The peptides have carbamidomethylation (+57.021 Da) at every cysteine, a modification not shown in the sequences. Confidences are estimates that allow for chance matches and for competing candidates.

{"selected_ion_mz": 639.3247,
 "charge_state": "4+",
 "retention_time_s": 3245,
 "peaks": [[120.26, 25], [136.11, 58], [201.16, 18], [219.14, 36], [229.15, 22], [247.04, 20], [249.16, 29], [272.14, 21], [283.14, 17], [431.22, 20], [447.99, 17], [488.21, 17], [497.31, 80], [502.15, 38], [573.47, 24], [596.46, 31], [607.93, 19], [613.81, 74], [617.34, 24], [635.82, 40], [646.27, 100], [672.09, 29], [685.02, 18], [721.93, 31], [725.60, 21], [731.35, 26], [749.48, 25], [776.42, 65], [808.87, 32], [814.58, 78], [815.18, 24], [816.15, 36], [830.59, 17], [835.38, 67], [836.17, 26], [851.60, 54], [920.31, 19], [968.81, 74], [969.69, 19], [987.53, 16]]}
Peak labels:
m/z 136.11: immonium Y
m/z 201.16: a2
m/z 229.15: b2
m/z 447.99: y12+++
m/z 488.21: y4
m/z 573.47: y10++
m/z 646.27: y18+++
m/z 721.93: y13++ or y20+++
m/z 776.42: y21+++
m/z 814.58: y22+++
m/z 816.15: y15++
m/z 835.38: b7-H2O
m/z 851.60: y16++
m/z 920.31: y17++
m/z 968.81: y18++
Sequences that fit:
  IDYINPHATSTPVGDDKEIEAIR, 90%
PTMs: none
Matched intensity: 48%
Bonds covered: 9 of 22
Precursor neutral mass: 2553.270 Da

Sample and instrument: The sample was taken from Methylorubrum extorquens PA1. Recorded for this sample: strain: PA1; material: bacterial cells. The enzyme used for digestion was trypsin. MS/MS on Orbitrap Fusion, fragmentation by HCD. Expect fragment mass errors of up to 0.5 m/z.